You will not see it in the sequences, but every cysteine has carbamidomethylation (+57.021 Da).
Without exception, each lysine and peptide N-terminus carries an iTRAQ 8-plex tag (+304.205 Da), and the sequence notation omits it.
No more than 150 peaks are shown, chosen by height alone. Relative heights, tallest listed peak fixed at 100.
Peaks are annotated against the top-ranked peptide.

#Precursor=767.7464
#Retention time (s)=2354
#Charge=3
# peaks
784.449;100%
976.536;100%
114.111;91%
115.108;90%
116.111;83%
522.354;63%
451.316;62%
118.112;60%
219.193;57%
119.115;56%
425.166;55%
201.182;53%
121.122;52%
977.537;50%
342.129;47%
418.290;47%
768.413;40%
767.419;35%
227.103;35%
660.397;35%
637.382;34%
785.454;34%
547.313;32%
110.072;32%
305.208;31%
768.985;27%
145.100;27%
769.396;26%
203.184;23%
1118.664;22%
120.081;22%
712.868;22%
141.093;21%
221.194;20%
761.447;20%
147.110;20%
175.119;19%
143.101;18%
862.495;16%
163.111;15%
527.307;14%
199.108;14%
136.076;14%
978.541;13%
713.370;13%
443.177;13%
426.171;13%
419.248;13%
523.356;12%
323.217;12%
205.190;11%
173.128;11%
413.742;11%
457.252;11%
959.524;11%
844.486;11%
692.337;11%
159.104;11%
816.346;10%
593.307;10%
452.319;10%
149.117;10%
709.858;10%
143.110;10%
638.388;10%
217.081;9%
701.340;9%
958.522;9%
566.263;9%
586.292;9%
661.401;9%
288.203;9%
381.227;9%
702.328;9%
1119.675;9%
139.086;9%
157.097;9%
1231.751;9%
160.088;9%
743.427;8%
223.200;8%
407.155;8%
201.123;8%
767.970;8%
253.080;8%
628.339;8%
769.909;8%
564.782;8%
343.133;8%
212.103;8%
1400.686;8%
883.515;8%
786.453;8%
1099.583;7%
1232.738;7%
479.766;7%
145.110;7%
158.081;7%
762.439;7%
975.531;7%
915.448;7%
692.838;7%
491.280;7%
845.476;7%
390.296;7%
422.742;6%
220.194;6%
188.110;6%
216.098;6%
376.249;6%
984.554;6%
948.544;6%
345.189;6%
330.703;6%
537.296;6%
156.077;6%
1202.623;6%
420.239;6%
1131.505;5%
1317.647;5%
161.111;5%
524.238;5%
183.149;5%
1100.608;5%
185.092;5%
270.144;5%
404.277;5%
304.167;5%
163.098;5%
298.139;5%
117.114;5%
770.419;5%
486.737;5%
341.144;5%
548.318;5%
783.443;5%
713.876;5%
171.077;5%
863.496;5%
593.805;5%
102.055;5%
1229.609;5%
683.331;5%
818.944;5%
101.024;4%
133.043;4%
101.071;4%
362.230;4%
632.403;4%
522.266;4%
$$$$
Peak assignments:
- y1 +K, 451.316
- y2 +A, 522.354
- y3 +D, 637.382
- y4 +F, 784.449
- y5 +V, 883.515
- y6 +T, 984.554
- y7 +N(+0.98), 1099.583
- b1 +N, 419.248
- b2 +Q, 547.313
- b3 +L, 660.397
- b4 +T, 761.447
- b5 +T, 862.495
- b6 +N, 976.536
- b8 +PE, 1202.623
- b9 +N(+0.98), 1317.647
- b4-H2O, 743.427
- b5-H2O, 844.486
- b5-NH3, 845.476
- b6-H2O, 958.522
- b10-H2O, 1400.686
- a3, 632.403
- a6, 948.544
- internal NPE, 341.144
- internal PEN(+0.98), 342.129
- internal PEN(+0.98)T, 443.177
- immonium Q, 101.071
- immonium E, 102.055
- reporter, 114.111
- reporter, 115.108
- reporter, 116.111
- reporter, 117.114
- reporter, 118.112
- reporter, 119.115
- reporter, 121.122
- internal PEN(+0.98) 13C, 343.133
- y1 13C, 452.319
- y2 13C, 523.356
- b2 13C, 548.318
- y3 13C, 638.388
- b3 13C, 661.401
- y4 13C, 785.454
- y4 13C2, 786.453
- b5 13C, 863.496
- b6-H2O 13C, 959.524
- b6 13C, 977.537
- b6 13C2, 978.541
Top candidate: NQLTTNPEN(+0.98)TVFDAK
Confidence in the match: high, 90%
Competing matches: NQLTTNPENTVFDAK at M+1 (very low, 5%)
A deamidated peptide is hard to tell from a heavier isotope of the unmodified one.
Mods: deamidation on N9 | Calculated mass: 2300.2110 Da | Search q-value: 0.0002 | Neutral mass: 2300.217 Da | Order taken from the database: P7-E8

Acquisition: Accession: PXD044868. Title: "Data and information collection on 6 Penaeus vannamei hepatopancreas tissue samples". The origin of the sample is Penaeus vannamei. Sample conditions: material: hepatopancreas; treatment: white spot syndrome virus infection; time: 12 h post infection. Proteins were cut into peptides with trypsin. The mass spectrometer used for acquisition was Q Exactive HF.